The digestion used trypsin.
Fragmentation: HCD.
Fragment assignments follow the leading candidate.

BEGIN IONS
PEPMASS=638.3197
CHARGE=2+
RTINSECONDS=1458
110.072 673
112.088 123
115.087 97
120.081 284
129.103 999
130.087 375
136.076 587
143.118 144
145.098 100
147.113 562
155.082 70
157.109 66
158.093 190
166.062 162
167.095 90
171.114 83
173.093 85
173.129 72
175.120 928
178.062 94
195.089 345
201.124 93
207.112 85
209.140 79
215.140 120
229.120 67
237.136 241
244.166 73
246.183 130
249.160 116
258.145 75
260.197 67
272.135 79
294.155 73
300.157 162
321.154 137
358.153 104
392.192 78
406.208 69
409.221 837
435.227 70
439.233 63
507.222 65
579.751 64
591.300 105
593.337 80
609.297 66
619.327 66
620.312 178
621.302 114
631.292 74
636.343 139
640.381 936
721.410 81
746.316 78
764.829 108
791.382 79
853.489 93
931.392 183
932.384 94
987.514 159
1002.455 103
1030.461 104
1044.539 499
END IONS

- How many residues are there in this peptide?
  The peptide is 11 residues long.

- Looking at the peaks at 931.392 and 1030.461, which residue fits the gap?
  That is a gap of 99.069, so it matches valine (V) (residue mass 99.068).

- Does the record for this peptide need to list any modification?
  No, there is none to report.

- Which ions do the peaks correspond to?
  112.088 immonium R-NH3
120.081 immonium F
129.103 y1-H2O
130.087 y1-NH3
147.113 y1
246.183 y2
272.135 b2
507.222 b9-NH3++
631.292 b5
746.316 b6
931.392 b8
1030.461 b9

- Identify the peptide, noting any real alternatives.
  RDPFDDGQVVK
Certainty: secure

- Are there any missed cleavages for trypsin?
  1, after R1.

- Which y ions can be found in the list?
  y1 and y2.

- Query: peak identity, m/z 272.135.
  m/z 272.135 is assigned as b2, that is, the first 2 residues (RD), charge 1+.

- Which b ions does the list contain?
  b2, b5, b6, b8 and b9.